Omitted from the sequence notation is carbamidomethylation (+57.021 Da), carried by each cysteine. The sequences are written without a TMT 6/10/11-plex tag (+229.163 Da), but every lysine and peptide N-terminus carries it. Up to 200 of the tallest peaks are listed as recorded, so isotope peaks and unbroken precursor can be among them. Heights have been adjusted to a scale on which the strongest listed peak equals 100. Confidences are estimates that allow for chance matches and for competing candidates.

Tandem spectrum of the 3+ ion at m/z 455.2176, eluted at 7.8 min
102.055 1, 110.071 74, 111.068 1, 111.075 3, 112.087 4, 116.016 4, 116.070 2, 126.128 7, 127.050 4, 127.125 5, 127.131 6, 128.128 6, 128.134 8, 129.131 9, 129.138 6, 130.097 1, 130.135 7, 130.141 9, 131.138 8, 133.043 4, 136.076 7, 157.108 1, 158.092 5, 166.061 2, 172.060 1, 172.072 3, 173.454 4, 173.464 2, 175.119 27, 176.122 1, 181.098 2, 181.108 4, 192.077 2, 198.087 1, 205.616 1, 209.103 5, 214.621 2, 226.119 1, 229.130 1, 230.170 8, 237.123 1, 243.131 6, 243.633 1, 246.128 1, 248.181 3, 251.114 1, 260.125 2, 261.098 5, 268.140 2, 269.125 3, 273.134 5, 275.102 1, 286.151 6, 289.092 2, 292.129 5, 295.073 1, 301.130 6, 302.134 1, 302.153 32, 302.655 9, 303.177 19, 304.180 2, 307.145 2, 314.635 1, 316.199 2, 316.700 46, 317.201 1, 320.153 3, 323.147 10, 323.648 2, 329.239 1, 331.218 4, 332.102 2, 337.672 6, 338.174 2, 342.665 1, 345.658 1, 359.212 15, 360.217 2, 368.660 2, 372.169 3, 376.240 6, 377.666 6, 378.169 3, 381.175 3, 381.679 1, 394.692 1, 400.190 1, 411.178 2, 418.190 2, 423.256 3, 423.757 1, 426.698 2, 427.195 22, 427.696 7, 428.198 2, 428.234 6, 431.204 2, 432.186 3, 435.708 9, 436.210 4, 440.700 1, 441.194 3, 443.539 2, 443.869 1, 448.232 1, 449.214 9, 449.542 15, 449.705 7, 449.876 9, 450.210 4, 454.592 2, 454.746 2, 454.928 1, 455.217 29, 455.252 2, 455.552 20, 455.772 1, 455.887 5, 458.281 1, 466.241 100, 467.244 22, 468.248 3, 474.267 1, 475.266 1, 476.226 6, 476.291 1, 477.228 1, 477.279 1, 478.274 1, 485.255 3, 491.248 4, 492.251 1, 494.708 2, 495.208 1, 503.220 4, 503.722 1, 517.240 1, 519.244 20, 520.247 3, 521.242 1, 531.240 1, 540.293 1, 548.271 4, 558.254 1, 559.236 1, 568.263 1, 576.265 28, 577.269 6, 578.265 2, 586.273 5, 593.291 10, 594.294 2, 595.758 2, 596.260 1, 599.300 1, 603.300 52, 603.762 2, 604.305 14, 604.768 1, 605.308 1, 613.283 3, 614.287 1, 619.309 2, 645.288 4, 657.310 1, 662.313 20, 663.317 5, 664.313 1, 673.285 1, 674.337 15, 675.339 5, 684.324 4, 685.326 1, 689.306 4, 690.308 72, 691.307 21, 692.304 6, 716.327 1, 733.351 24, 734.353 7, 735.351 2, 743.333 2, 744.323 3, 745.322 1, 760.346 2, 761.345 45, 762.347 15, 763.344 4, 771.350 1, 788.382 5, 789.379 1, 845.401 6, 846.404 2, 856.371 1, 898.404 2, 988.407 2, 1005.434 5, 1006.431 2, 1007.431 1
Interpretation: ECGNAHYQR
ID confidence: confident
Modified residues: only the fixed ones | Elemental formula: C53[13C]4H87N18[15N]O18S | Precursor mass error: +0.6 ppm | Share of listed intensity explained: 78% | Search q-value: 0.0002 | Taxon: Homo sapiens
Peak assignments: {"466.241": "y3+", "110.071": "immonium H", "690.308": "b4+", "603.300": "y4+", "761.345": "b5+", "302.153": "y4++", "455.217": "precursor+++", "576.265": "b3+", "175.119": "y1+", "733.351": "a5+", "467.244": "y3+ M+1", "691.307": "b4+ M+1", "662.313": "a4+", "455.552": "precursor+++ M+1", "519.244": "b2+", "303.177": "y2+", "674.337": "y5+", "762.347": "b5+ M+1", "359.212": "b1+", "449.542": "precursor-NH3+++", "604.305": "y4+ M+1", "323.147": "NAH internal", "130.141": "tag reporter", "449.876": "precursor-NH3+++ M+1", "449.214": "precursor-H2O+++", "302.655": "y4++ M+1", "129.131": "tag reporter", "230.170": "cleaved tag", "131.138": "tag reporter", "128.134": "tag reporter", "126.128": "tag reporter", "449.705": "b6++", "734.353": "a5+ M+1", "136.076": "immonium Y", "130.135": "tag reporter", "577.269": "b3+ M+1", "337.672": "y5++", "692.304": "b4+ M+2", "301.130": "HY internal", "286.151": "y2-NH3+", "128.128": "tag reporter", "129.138": "tag reporter", "845.401": "y7+", "127.131": "tag reporter", "209.103": "AH internal", "586.273": "y4-NH3+", "675.339": "y5+ M+1", "663.317": "a4+ M+1", "1005.434": "y8+", "455.887": "precursor+++ M+2", "127.125": "tag reporter", "273.134": "HY-CO internal", "292.129": "YQ internal", "158.092": "y1-NH3+", "788.382": "y6+", "450.210": "precursor-NH3+++ M+2", "503.220": "y8++", "491.248": "a2+", "331.218": "a1+", "181.108": "AH-CO internal", "548.271": "a3+", "763.344": "b5+ M+2", "112.087": "immonium R-NH3", "133.043": "immonium C(cam)", "441.194": "b6-NH3++", "520.247": "b2+ M+1", "111.075": "immonium H M+1", "372.169": "AHY internal", "172.072": "GN internal", "744.323": "b5-NH3+", "468.248": "y3+ M+2", "494.708": "y8-NH3++", "304.180": "y2+ M+1", "1006.431": "y8+ M+1", "338.174": "y5++ M+1", "988.407": "y8-NH3+", "846.404": "y7+ M+1", "360.217": "b1+ M+1", "743.333": "b5-H2O+", "898.404": "b6+", "735.351": "a5+ M+2", "332.102": "CGN internal", "157.108": "y1-H2O+", "789.379": "y6+ M+1", "531.240": "b7++", "102.055": "immonium E", "657.310": "y5-NH3+", "605.308": "y4+ M+2", "394.692": "y6++", "503.722": "y8++ M+1", "495.208": "y8-NH3++ M+1", "771.350": "y6-NH3+", "745.322": "b5-NH3+ M+1", "673.285": "b4-NH3+", "1007.431": "y8+ M+2", "558.254": "b3-H2O+", "176.122": "y1+ M+1", "448.232": "y3-H2O+", "440.700": "b6-H2O++", "302.134": "HY internal M+1", "492.251": "a2+ M+1"}

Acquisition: Material from Homo sapiens was analysed. Sample details: material: sperm from semen; clinical group: normal. Proteins were digested with trypsin. Tandem mass spectra were obtained on Orbitrap Fusion by means of HCD fragmentation.